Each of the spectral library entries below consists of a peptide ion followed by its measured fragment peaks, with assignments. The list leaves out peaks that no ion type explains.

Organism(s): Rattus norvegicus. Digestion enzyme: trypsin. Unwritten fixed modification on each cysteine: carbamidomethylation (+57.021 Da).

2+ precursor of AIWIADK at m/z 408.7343
[
129.102=26 y(1)-18
130.086=18 y(1)-17
147.113=36 y(1)
157.133=100 a(2)
159.091=52 immonium W
185.128=12 b(2)
262.139=35 y(2)
272.175=44 int. IW-28
300.170=16 int. IW
308.160=6 y(5)-17^2
333.176=55 y(3)
446.260=16 y(4)
632.338=19 y(5)
]
Match probability: 99%